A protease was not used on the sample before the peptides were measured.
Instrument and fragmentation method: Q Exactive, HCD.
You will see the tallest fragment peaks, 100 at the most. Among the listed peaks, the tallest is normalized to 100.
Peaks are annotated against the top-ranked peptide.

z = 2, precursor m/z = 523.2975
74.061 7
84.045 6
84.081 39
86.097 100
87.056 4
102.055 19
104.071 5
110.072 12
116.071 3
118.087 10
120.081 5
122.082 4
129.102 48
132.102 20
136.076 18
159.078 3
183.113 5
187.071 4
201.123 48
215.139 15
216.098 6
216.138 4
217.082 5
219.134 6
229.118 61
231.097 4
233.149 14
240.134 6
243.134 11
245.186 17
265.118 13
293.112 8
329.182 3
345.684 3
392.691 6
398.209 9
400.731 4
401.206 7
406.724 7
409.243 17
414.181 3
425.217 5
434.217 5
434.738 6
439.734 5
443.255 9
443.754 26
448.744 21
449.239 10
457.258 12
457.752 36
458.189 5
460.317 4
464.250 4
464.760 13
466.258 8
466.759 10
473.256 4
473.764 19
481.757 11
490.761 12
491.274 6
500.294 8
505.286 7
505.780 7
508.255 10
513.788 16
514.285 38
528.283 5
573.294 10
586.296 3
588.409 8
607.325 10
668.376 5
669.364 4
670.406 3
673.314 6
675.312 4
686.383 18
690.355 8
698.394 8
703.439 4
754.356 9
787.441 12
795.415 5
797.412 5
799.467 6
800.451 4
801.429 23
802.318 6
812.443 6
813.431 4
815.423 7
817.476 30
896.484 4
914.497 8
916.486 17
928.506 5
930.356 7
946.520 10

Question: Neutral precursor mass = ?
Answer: The value is 1044.580 Da, the product of (m/z − 1.00728) and 2.

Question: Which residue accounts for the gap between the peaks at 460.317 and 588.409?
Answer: Delta = 128.092; match: lysine (K) (residue mass 128.095).

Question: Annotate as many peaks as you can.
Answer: 84.045: Imm-E-H2O, 84.081: Imm-K-NH3, 86.097: Imm-L/I, 87.056: Imm-N, 102.055: Imm-E, 132.102: y(1), 201.123: a(2), 229.118: b(2), 245.186: y(2), 392.691: b(7)-NH3++, 400.731: y(7)-NH3++, 401.206: b(7)++, 409.243: y(7)++, 448.744: b(8)-H2O++, 449.239: b(8)-NH3++, 457.752: b(8)++, 458.189: b(4), 460.317: y(4), 464.760: y(8)-H2O++, 473.764: y(8)++, 514.285: precursor-H2O++, 588.409: y(5), 673.314: b(6), 703.439: y(6), 799.467: y(7)-H2O, 800.451: y(7)-NH3, 817.476: y(7), 896.484: b(8)-H2O, 914.497: b(8), 928.506: y(8)-H2O, 946.520: y(8)

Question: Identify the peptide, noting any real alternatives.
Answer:
  VENDKSKIL (confidence 0.99)

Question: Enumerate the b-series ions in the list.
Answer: b2, b4, b6, b7 and b8.

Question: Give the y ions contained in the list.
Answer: y1, y2, y4, y5, y6, y7 and y8.

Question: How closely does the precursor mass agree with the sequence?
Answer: Referenced to the computed m/z of 523.2980, the error is -1.0 ppm.